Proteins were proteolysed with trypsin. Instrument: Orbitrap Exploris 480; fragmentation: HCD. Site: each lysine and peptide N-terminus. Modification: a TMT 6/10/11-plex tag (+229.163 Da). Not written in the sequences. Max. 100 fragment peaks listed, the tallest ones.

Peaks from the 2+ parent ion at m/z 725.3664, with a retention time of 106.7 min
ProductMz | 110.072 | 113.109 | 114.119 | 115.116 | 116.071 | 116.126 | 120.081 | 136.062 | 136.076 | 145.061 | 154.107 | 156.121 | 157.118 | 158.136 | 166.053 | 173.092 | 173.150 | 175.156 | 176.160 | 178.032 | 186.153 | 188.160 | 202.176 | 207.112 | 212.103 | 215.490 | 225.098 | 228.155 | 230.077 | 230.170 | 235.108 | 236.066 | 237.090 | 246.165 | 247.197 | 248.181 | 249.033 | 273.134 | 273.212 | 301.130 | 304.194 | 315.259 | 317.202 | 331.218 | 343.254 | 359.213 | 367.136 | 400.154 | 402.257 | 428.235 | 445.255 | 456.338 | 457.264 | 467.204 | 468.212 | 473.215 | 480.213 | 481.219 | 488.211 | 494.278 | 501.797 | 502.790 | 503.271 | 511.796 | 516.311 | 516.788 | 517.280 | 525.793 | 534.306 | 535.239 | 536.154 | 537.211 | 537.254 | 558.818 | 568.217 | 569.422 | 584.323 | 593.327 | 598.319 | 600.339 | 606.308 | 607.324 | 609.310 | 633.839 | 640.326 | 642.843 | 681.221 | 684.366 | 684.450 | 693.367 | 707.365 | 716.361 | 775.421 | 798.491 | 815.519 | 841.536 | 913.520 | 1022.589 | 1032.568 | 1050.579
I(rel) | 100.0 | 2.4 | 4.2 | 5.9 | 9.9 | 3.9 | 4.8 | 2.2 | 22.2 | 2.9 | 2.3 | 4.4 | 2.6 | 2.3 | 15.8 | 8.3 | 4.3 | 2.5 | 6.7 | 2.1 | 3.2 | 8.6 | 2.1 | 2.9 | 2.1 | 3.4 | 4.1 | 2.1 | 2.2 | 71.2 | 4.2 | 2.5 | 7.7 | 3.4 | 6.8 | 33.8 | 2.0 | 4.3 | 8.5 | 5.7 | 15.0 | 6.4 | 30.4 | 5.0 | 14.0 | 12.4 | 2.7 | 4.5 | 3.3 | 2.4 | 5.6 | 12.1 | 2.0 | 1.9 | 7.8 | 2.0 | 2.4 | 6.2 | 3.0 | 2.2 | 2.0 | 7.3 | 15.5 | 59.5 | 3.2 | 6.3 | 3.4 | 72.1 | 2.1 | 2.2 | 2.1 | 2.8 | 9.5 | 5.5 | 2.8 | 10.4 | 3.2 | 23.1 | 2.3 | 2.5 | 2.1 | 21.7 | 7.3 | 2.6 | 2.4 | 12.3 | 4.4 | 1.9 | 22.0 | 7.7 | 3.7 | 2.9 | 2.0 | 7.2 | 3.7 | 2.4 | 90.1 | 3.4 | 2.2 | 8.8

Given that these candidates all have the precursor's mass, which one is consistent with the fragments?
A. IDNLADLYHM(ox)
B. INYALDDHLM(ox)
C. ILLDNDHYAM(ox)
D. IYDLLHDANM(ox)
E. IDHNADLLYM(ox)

Answer: C, ILLDNDHYAM(ox). Looking at matched b and y ions, we get 3 for A, 3 for B, 14 for C, 3 for D and 3 for E.

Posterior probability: 0.99
Fragment annotation:
166.05 → y1
237.09 → y2
400.15 → y3
537.21 → y4
343.25 → b1
456.34 → b2
569.42 → b3
684.45 → b4
798.49 → b5
913.52 → b6
1050.58 → b7
525.79 → b7 2+
607.32 → b8 2+
642.84 → b9 2+
173.09 → y2-CH4SO
473.22 → y4-CH4SO
1032.57 → b7-H2O
516.79 → b7-H2O 2+
517.28 → b7-NH3 2+
598.32 → b8-H2O 2+
633.84 → b9-H2O 2+
315.26 → a1
1022.59 → a7
693.37 → precursor-CH4SO 2+
716.36 → precursor-H2O 2+
207.11 → int(YA-CO)
230.08 → int(DN)
235.11 → int(YA)
273.13 → int(HY-CO)
301.13 → int(HY)
367.14 → int(NDH)
110.07 → imm. H
136.08 → imm. Y
230.17 → cleaved tag